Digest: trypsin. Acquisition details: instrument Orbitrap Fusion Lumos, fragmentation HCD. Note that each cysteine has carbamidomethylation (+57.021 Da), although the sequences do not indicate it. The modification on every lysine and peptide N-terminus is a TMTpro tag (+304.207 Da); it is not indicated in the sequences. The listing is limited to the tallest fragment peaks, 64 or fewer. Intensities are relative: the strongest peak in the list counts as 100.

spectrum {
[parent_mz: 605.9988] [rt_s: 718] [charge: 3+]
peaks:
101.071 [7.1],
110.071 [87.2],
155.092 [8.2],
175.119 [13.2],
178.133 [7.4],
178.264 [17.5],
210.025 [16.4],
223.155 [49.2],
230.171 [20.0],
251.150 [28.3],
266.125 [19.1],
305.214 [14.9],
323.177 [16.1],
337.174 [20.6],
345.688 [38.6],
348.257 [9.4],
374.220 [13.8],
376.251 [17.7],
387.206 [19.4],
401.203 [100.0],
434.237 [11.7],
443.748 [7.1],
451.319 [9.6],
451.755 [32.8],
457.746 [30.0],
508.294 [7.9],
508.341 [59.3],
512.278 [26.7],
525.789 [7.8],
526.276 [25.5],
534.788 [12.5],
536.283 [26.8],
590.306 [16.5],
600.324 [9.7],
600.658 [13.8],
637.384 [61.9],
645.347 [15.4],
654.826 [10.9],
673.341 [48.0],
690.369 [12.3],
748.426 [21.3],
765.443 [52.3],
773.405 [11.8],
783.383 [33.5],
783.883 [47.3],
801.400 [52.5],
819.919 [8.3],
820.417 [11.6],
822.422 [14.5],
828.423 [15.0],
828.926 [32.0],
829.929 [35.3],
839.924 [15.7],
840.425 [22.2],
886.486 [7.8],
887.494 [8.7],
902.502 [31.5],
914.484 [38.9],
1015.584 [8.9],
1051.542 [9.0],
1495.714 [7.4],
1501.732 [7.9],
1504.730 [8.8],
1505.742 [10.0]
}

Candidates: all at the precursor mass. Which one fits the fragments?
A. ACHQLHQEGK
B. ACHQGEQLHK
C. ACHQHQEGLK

Candidate A: ACHQLHQEGK. Matched b and y fragment ions: 20 for A, 9 for B and 9 for C.

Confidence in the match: 99%
Assigned peaks: 101.07 -> Imm-Q | 110.07 -> Imm-H | 223.16 -> internal LH-CO | 251.15 -> internal LH | 266.13 -> internal HQ | 305.21 -> tag ion | 337.17 -> b(3)++ | 348.26 -> a(1) | 374.22 -> y(4)-H2O++ | 376.25 -> b(1) | 401.20 -> b(4)++ | 451.32 -> y(1) | 451.76 -> y(5)++ | 457.75 -> b(5)++ | 508.29 -> y(6)++ | 508.34 -> y(2) | 526.28 -> b(6)++ | 536.28 -> b(2) | 590.31 -> b(7)++ | 600.32 -> prec-NH3+++ | 600.66 -> prec-NH3+++ iso1 | 637.38 -> y(3) | 645.35 -> a(3) | 654.83 -> b(8)++ | 673.34 -> b(3) | 765.44 -> y(4) | 773.41 -> a(4) | 783.38 -> b(4)-H2O | 801.40 -> b(4) | 886.49 -> a(5) | 887.49 -> a(5) iso1 | 902.50 -> y(5) | 914.48 -> b(5) | 1015.58 -> y(6) | 1051.54 -> b(6)